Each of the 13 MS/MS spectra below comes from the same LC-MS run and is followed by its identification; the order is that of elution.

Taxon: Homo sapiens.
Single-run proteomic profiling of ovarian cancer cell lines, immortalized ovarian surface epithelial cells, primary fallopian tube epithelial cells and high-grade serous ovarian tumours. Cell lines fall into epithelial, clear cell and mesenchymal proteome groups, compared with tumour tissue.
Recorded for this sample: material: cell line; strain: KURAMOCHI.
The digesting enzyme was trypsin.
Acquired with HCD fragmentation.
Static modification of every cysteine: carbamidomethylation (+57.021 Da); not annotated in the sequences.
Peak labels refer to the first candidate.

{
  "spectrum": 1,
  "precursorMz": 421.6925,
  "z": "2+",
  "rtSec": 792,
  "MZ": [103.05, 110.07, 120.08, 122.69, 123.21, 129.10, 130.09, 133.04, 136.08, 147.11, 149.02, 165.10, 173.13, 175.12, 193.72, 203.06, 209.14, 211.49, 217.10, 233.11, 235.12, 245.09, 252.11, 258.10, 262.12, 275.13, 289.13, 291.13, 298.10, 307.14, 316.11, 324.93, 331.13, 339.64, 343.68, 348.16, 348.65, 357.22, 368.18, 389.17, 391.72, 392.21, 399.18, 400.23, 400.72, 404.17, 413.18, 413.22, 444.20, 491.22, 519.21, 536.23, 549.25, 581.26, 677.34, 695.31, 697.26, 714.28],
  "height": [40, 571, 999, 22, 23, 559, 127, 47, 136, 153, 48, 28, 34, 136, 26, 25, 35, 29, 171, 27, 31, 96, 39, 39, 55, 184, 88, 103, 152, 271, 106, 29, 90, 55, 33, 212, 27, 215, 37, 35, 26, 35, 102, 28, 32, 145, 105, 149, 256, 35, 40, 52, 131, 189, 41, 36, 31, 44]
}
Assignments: 147.11 y1; 307.14 y2; 444.20 y3; 581.26 y4; 291.13 y4^2; 695.31 y5; 348.16 y5^2; 262.12 b2; 399.18 b3; 536.23 b4; 129.10 y1-H2O; 130.09 y1-NH3; 289.13 y2-H2O; 339.64 y5-NH3^2; 245.09 b2-NH3; 519.21 b4-NH3; 413.18 parent-NH3^2; 252.11 internal NH; 275.13 internal HH; 298.10 internal HC; 389.17 internal NHH; 110.07 immonium H; 120.08 immonium F; 133.04 immonium C(cam)
Proposed sequence: FNHHCK (firm)

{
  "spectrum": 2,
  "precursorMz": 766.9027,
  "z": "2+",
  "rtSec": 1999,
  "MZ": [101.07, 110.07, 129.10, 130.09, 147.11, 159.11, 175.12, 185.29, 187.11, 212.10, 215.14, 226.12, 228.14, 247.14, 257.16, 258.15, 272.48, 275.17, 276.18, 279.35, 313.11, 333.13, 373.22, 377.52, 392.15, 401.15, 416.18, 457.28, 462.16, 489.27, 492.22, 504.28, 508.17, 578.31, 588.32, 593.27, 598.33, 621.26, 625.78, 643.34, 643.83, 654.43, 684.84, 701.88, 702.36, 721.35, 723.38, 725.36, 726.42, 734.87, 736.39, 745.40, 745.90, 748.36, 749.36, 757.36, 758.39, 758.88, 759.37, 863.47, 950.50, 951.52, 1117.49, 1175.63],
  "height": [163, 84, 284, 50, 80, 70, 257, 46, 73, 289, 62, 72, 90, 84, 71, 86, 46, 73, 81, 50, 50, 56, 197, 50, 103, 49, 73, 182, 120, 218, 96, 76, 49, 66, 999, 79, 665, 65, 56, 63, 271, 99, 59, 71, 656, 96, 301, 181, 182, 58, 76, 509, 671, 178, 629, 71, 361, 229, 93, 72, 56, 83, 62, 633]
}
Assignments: 175.12 y1; 373.22 y3; 598.33 y5; 726.42 y6; 1175.63 y10; 588.32 y10^2; 701.88 y12^2; 643.34 y11-H2O^2; 643.83 y11-NH3^2; 212.10 b2-H2O; 758.39 parent-NH3^2; 578.31 internal PQSHK; 101.07 immonium Q; 110.07 immonium H
Proposed sequence: (+43.01)-SVQPQSHKPQPTR (firm)

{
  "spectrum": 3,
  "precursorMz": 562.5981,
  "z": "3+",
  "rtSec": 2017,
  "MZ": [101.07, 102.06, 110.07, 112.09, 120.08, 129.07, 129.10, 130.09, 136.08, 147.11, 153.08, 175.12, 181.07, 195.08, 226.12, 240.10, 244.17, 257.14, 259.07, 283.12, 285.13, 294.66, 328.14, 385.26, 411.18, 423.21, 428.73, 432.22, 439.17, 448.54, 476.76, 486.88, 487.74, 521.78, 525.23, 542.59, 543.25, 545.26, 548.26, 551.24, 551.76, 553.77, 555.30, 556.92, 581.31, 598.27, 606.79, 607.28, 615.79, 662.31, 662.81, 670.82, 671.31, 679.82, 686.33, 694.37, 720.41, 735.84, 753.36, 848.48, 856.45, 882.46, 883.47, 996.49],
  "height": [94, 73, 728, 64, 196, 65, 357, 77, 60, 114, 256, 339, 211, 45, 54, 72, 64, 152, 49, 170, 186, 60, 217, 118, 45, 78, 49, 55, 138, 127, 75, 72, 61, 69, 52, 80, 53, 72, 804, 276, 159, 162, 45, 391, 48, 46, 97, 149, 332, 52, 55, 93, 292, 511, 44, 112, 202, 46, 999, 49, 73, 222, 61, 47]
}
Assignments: 175.12 y1; 432.22 y3; 294.66 y4^2; 423.21 y6^2; 487.74 y7^2; 551.76 y8^2; 615.79 y9^2; 679.82 y10^2; 753.36 y11^2; 181.07 b1; 328.14 b2; 543.25 y8-NH3^2; 606.79 y9-H2O^2; 607.28 y9-NH3^2; 670.82 y10-H2O^2; 671.31 y10-NH3^2; 439.17 b3-NH3; 153.08 a1; 556.92 parent-NH3^3; 101.07 immonium Q; 102.06 immonium E; 110.07 immonium H; 112.09 immonium R-NH3; 120.08 immonium F
Proposed sequence: (+43.01)-HFQQQEQERQER (firm)

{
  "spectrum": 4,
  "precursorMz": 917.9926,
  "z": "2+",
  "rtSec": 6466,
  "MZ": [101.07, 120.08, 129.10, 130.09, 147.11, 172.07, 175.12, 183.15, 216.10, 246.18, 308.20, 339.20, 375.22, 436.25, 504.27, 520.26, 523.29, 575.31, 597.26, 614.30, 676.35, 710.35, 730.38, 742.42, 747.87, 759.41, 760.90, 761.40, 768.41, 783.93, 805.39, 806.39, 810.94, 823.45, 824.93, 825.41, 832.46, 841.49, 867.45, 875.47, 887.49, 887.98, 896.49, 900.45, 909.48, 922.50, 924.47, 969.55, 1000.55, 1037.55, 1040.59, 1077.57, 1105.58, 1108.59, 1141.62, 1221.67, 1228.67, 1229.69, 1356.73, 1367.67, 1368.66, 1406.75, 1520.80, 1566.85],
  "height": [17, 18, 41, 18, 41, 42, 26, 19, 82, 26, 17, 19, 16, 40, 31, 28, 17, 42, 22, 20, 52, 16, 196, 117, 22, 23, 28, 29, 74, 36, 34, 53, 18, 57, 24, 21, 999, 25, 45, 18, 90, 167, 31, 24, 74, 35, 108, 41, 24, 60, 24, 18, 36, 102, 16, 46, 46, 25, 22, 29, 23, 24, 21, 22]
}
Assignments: 147.11 y1; 742.42 y6; 841.49 y7; 969.55 y9; 1040.59 y10; 1141.62 y11; 1228.67 y12; 1356.73 y13; 1566.85 y15; 783.93 y15^2; 832.46 y16^2; 172.07 b1; 129.10 y1-H2O; 130.09 y1-NH3; 823.45 y16-H2O^2; 909.48 parent-NH3^2; 216.10 internal QS; 308.20 internal PPI; 339.20 internal PIQ; 436.25 internal PPIQ; 523.29 internal PPIQS; 101.07 immonium Q
Proposed sequence: (+43.01)-QPPIQSTAGAVPVRNEK (firm)

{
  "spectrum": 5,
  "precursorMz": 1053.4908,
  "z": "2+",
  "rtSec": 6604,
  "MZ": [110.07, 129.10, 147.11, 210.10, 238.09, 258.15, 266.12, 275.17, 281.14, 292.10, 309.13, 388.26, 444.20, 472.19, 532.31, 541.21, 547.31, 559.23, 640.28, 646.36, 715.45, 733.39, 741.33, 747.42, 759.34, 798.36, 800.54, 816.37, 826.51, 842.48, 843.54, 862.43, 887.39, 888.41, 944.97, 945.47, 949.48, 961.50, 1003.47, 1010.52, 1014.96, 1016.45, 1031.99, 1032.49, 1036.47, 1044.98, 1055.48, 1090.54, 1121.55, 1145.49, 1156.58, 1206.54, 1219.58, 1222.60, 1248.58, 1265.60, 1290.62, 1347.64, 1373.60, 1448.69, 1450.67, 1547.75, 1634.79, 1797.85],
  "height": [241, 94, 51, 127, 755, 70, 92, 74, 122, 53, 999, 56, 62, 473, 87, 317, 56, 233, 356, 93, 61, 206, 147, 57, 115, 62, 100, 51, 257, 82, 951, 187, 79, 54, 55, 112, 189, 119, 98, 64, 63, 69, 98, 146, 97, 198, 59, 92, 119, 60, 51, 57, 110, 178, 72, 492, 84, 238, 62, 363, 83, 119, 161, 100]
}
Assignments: 147.11 y1; 275.17 y2; 388.26 y3; 532.31 y5; 646.36 y6; 733.39 y7; 862.43 y8; 961.50 y9; 1090.54 y10; 1219.58 y11; 1290.62 y12; 1347.64 y13; 1448.69 y14; 1547.75 y15; 1634.79 y16; 1797.85 y17; 1003.47 y19^2; 238.09 b2; 309.13 b3; 472.19 b4; 559.23 b5; 759.34 b7; 816.37 b8; 887.39 b9; 1016.45 b10; 1145.49 b11; 1373.60 b13; 129.10 y1-H2O; 258.15 y2-NH3; 541.21 b5-H2O; 640.28 b6-H2O; 741.33 b7-H2O; 798.36 b8-H2O; 210.10 a2; 281.14 a3; 444.20 a4; 1044.98 parent-NH3^2; 110.07 immonium H
Proposed sequence: (+43.01)-GHAYSVTGAEEVESNGSLQK (firm)

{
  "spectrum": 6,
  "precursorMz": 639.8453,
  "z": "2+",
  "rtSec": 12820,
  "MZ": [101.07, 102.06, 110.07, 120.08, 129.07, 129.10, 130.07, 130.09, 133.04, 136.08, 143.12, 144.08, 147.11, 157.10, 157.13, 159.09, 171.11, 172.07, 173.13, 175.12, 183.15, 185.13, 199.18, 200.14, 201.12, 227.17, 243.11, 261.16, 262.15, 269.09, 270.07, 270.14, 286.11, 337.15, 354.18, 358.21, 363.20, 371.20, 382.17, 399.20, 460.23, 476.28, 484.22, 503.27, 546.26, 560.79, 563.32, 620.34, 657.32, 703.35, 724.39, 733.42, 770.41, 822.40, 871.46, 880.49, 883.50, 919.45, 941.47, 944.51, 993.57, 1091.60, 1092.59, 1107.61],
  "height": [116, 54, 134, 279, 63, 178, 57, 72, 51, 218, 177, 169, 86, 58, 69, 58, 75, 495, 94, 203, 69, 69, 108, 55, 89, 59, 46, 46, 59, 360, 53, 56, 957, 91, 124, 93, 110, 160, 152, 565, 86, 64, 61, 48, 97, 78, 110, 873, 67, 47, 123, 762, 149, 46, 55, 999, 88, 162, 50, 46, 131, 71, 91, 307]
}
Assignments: 175.12 y1; 262.15 y2; 363.20 y3; 476.28 y4; 563.32 y5; 620.34 y6; 733.42 y7; 880.49 y8; 993.57 y9; 1107.61 y10; 172.07 b1; 286.11 b2; 399.20 b3; 546.26 b4; 358.21 y7-H2O^2; 269.09 b2-NH3; 382.17 b3-NH3; 144.08 a1; 371.20 a3; 143.12 internal LG-CO; 171.11 internal LG; 173.13 internal SL-CO; 201.12 internal SL; 261.16 internal LF; 101.07 immonium Q; 120.08 immonium F
Proposed sequence: (+43.01)-QNLFLGSLTSR (firm)

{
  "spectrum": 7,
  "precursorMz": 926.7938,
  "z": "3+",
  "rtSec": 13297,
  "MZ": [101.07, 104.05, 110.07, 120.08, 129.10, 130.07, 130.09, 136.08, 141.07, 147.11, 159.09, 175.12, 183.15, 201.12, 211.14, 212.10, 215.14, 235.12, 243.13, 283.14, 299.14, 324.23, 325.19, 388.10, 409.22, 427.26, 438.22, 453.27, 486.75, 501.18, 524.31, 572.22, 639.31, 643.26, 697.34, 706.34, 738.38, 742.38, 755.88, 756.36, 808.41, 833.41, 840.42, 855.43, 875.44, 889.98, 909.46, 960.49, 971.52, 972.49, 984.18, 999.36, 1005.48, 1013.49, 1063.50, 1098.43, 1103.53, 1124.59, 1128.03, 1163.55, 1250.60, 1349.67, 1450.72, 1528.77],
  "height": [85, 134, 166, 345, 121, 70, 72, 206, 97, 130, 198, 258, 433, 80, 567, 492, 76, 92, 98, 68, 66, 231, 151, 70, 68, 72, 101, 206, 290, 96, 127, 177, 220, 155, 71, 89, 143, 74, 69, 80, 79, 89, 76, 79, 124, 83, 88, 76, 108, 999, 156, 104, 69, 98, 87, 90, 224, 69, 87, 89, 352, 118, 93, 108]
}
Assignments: 175.12 y1; 409.22 y3; 639.31 y5; 738.38 y6; 875.44 y7; 438.22 y7^2; 972.49 y8; 486.75 y8^2; 1103.53 y9; 1250.60 y10; 1349.67 y11; 1450.72 y12; 833.41 y15^2; 1005.48 y18^2; 1128.03 y21^2; 1163.55 y22^2; 211.14 b2; 324.23 b3; 453.27 b4; 524.31 b5; 1528.77 b16; 909.46 b10-H2O; 183.15 a2; 201.12 internal TV; 215.14 internal LE-CO; 235.12 internal PH; 243.13 internal LE; 427.26 internal LLEA; 104.05 immonium M; 110.07 immonium H; 120.08 immonium F; 136.08 immonium Y; 159.09 immonium W
Proposed sequence: PLLEAGTSGTWGSATVFMPHVTEAYR (firm)

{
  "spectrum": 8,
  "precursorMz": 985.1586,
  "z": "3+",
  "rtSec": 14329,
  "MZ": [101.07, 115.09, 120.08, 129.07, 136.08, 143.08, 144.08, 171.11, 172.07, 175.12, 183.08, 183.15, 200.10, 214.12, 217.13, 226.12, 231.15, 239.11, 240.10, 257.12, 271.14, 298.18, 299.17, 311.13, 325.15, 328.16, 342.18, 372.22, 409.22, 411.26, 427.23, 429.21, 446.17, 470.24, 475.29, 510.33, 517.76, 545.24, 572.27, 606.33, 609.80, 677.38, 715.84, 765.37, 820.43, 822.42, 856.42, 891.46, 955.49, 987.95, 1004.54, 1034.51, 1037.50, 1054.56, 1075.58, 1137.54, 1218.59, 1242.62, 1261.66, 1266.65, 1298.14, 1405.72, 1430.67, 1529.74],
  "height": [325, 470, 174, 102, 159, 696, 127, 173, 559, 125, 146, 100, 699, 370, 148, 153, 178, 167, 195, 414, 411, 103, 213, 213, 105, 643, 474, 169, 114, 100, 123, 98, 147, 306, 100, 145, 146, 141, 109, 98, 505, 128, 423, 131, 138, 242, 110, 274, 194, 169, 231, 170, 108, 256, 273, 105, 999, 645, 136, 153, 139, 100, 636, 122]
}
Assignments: 175.12 y1; 409.22 y3; 822.42 y6; 1034.51 y8; 517.76 y8^2; 1218.59 y10; 609.80 y10^2; 1430.67 y12; 715.84 y12^2; 1529.74 y13; 765.37 y13^2; 987.95 y17^2; 1037.50 y18^2; 1137.54 y20^2; 1242.62 y22^2; 143.08 b1; 214.12 b2; 342.18 b3; 470.24 b4; 1298.14 y23-NH3^2; 325.15 b3-NH3; 115.09 a1; 200.10 internal AQ; 226.12 internal QP; 257.12 internal QQ; 298.18 internal PLS; 328.16 internal AQQ; 411.26 internal PLSL; 446.17 internal VGCE; 510.33 internal PLSLV; 101.07 immonium Q; 120.08 immonium F; 136.08 immonium Y
Proposed sequence: (+43.01)-VAQQPLSLVGCEVVPDPSPDHLYSFR (firm)

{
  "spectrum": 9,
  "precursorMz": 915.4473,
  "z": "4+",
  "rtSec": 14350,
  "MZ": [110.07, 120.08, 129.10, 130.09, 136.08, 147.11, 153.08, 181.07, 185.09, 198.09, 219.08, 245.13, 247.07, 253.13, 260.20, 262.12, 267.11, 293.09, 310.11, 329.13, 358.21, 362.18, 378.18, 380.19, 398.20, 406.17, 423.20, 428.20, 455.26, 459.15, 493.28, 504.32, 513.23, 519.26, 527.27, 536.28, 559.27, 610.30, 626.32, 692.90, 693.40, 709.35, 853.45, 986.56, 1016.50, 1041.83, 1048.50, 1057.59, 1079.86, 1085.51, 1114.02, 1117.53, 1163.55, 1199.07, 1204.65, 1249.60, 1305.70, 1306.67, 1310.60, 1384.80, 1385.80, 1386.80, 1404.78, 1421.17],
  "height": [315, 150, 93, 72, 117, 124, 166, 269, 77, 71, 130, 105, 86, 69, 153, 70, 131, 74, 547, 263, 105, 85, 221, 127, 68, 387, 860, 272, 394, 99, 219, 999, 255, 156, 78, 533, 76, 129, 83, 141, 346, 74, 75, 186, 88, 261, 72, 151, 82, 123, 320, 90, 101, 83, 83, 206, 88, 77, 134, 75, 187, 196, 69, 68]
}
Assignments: 147.11 y1; 260.20 y2; 504.32 y4; 853.45 y7; 1016.50 y8; 1085.51 y18^2; 1114.02 y19^2; 1163.55 y20^2; 1199.07 y21^2; 1249.60 y22^2; 1041.83 y28^3; 181.07 b1; 310.11 b2; 423.20 b3; 536.28 b4; 1048.50 b9; 129.10 y1-H2O; 130.09 y1-NH3; 153.08 a1; 185.09 internal PS; 245.13 internal PF; 358.21 internal PFL; 398.20 internal PSVN; 513.23 internal PSVND; 626.32 internal PSVNDI; 110.07 immonium H; 120.08 immonium F; 136.08 immonium Y
Proposed sequence: (+43.01)-HELLPSVNDITAVGPAHFYATNDHYFSDPFLK (good)

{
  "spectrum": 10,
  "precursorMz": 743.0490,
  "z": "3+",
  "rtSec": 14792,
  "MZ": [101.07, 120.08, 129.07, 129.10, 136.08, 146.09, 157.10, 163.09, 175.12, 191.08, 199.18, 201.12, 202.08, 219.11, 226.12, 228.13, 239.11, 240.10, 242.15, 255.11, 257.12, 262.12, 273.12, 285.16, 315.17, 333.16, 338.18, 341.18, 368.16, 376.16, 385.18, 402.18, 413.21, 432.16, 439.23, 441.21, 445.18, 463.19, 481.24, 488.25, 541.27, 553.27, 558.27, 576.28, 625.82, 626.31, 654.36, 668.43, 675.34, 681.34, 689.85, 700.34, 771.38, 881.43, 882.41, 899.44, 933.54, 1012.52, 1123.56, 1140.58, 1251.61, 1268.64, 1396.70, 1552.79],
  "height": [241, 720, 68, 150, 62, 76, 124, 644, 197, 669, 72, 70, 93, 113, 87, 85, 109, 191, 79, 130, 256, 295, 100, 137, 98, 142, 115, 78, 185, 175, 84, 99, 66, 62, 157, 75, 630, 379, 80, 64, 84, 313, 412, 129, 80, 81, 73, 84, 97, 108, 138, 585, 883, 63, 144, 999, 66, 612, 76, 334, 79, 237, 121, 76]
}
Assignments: 175.12 y1; 338.18 y2; 439.23 y3; 553.27 y4; 700.34 y5; 771.38 y6; 899.44 y7; 1012.52 y8; 1140.58 y9; 1268.64 y10; 1396.70 y11; 1552.79 y13; 191.08 b1; 262.12 b2; 376.16 b3; 463.19 b4; 576.28 b5; 675.34 b6; 881.43 y7-H2O; 882.41 y7-NH3; 441.21 y7-H2O^2; 1123.56 y9-NH3; 1251.61 y10-NH3; 625.82 y10-H2O^2; 626.31 y10-NH3^2; 689.85 y11-H2O^2; 445.18 b4-H2O; 558.27 b5-H2O; 163.09 a1; 129.10 internal VG-CO; 157.10 internal VG; 201.12 internal SL; 202.08 internal NS; 219.11 internal AF; 228.13 internal VQ; 242.15 internal QL; 255.11 internal ANS-H2O; 257.12 internal QQ; 273.12 internal ANS; 285.16 internal GVQ; 315.17 internal NSL; 333.16 internal AFN; 385.18 internal QQQ; 413.21 internal GVQQ; 101.07 immonium Q; 120.08 immonium F; 136.08 immonium Y
Proposed sequence: (+43.01)-FANSLVGVQQQLQAFNTYR (firm)

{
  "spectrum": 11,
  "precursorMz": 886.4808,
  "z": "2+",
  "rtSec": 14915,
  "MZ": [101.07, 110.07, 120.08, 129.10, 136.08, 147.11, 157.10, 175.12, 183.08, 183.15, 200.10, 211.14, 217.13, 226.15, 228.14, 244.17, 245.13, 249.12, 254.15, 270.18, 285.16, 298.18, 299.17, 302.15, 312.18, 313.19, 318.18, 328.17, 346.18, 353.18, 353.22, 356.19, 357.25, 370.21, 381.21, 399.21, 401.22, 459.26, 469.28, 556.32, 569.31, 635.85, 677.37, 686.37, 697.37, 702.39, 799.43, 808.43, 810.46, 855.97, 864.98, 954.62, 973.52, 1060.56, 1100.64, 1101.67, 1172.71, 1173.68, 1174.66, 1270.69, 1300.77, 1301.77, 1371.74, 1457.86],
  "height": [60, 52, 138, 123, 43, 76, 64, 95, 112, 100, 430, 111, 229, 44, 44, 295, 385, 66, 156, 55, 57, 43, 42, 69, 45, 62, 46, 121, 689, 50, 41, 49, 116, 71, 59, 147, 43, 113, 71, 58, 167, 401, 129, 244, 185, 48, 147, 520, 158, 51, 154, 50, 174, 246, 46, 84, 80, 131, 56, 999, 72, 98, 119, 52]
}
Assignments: 175.12 y1; 312.18 y2; 399.21 y3; 569.31 y5; 697.37 y6; 810.46 y7; 973.52 y8; 1060.56 y9; 1270.69 y11; 635.85 y11^2; 1371.74 y12; 686.37 y12^2; 808.43 y14^2; 157.10 b1; 254.15 b2; 401.22 b3; 799.43 b7; 677.37 y12-H2O^2; 129.10 a1; 226.15 a2; 183.15 internal PL-CO; 211.14 internal PL; 217.13 internal PF-CO; 245.13 internal PF; 249.12 internal FT; 298.18 internal PLS; 299.17 internal IQG; 328.17 internal PFT-H2O; 346.18 internal PFT; 459.26 internal FTPL; 556.32 internal PFTPL; 101.07 immonium Q; 110.07 immonium H; 120.08 immonium F; 136.08 immonium Y
Proposed sequence: (+43.01)-LPFTPLSYIQGLSHR (firm)

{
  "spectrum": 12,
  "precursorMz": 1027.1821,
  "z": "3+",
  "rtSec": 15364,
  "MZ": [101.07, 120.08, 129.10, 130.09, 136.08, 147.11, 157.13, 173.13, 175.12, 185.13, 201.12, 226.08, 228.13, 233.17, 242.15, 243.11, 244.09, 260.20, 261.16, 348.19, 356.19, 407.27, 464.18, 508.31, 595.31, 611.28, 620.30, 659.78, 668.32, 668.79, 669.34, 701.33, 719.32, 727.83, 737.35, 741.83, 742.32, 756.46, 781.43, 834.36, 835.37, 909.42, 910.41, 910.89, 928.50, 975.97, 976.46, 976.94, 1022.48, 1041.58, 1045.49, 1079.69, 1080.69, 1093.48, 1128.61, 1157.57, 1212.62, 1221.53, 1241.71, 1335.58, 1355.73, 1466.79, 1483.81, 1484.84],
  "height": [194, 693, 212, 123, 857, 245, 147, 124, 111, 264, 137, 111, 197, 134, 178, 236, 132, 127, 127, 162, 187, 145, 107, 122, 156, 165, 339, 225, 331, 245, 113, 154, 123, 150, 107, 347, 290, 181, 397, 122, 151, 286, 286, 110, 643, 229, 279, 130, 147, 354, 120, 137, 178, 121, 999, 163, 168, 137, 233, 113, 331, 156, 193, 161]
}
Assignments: 147.11 y1; 260.20 y2; 407.27 y3; 508.31 y4; 781.43 y6; 928.50 y7; 1041.58 y8; 1128.61 y9; 1241.71 y10; 1355.73 y11; 1483.81 y12; 185.13 b2; 348.19 b3; 1093.48 b10; 1221.53 b11; 611.28 b11^2; 1335.58 b12; 741.83 b13^2; 975.97 b17^2; 129.10 y1-H2O; 130.09 y1-NH3; 1466.79 y12-NH3; 659.78 b12-NH3^2; 910.41 b16-H2O^2; 910.89 b16-NH3^2; 157.13 a2; 173.13 internal LS-CO; 201.12 internal LS; 228.13 internal NL; 233.17 internal FI-CO; 242.15 internal IQ; 243.11 internal QN; 261.16 internal FI; 356.19 internal IQN; 101.07 immonium Q; 120.08 immonium F; 136.08 immonium Y
Proposed sequence: LAYSNGKDDEQNFIQNLSLFLCTFLK isolated at M+1 (good)

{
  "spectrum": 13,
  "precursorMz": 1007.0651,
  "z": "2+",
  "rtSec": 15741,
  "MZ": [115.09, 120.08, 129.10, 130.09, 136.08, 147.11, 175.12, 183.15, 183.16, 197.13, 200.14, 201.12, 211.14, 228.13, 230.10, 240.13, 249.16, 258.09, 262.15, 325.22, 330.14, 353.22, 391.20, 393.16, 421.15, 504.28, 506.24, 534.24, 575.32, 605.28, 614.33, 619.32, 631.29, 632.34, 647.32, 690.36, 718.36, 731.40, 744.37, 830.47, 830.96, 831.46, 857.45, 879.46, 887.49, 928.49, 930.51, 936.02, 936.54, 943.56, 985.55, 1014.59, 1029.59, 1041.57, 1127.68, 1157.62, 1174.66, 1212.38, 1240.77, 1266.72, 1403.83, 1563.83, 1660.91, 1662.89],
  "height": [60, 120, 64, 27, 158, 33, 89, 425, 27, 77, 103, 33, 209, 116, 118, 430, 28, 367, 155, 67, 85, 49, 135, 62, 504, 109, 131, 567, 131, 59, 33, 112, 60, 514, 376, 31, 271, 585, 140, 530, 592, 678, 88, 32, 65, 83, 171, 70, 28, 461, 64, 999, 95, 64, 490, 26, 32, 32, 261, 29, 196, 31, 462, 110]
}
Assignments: 175.12 y1; 262.15 y2; 391.20 y3; 504.28 y4; 575.32 y5; 632.34 y6; 731.40 y7; 830.47 y8; 943.56 y9; 1014.59 y10; 1127.68 y11; 1240.77 y12; 1403.83 y13; 1660.91 y15; 830.96 y15^2; 887.49 y16^2; 936.02 y17^2; 240.13 b2; 353.22 b3; 614.33 y6-H2O; 115.09 a1; 325.22 a3; 183.15 internal PI-CO; 211.14 internal PI; 228.13 internal VGA; 230.10 internal PC-CO; 258.09 internal PC; 421.15 internal PCY; 534.24 internal IPCY; 631.29 internal PIPCY; 647.32 internal PCYLI; 718.36 internal PCYLIA; 744.37 internal PIPCYL; 136.08 immonium Y; 831.46 y15^2 13C
Proposed sequence: (+43.01)-VPIPCYLIALVVGALESR (firm)